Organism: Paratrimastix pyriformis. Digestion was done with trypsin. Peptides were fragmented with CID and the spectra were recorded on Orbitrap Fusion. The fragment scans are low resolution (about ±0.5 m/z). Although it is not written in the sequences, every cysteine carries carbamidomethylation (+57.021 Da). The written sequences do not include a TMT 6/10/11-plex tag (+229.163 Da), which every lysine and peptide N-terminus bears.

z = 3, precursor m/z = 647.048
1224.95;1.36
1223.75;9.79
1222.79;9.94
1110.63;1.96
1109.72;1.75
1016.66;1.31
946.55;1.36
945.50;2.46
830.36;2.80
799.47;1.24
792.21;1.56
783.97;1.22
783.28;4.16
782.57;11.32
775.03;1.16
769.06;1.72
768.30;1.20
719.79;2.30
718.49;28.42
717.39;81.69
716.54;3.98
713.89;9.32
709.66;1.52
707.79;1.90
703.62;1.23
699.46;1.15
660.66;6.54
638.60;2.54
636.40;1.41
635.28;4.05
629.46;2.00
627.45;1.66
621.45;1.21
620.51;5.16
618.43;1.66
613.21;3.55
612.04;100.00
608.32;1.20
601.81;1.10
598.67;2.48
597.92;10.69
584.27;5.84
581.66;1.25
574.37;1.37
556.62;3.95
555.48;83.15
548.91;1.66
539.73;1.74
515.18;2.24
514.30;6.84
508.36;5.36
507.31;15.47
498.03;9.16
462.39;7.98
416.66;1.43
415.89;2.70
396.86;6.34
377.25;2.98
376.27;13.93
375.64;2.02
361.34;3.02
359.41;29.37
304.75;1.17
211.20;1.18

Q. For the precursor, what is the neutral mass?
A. Evaluating 3 × (m/z − 1.00728) gives 1938.122 Da.

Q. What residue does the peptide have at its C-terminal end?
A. K (lysine).

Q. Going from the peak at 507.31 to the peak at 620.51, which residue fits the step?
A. Difference 113.20, in line with leucine or isoleucine (L/I) (residue mass 113.08).

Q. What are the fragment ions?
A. 376.27 y1 | 507.31 y2 | 620.51 y3 | 717.39 y4 | 359.41 y4++ | 830.36 y5 | 415.89 y5++ | 945.50 y6 | 361.34 b4++ | 396.86 b5++ | 498.03 b7++ | 555.48 b8++ | 1222.79 b9 | 612.04 b9++ | 660.66 b10++ | 782.57 b12++ | 377.25 y1 iso1 | 508.36 y2 iso1 | 621.45 y3 iso1 | 718.49 y4 iso1 | 946.55 y6 iso1

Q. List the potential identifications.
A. HIQLAMADLPLMK
Confidence: 99%

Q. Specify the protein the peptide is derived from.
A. E3 ubiquitin-protein ligase (PAPYR_5673, A0ABQ8UGX6), residues 3505 to 3517.

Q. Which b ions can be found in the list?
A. b4, b5, b7, b8, b9, b10 and b12.

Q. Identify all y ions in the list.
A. y1, y2, y3, y4, y5 and y6.

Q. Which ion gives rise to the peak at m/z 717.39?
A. It is y4 at m/z 717.39: the last 4 residues (PLMK), charge 1+.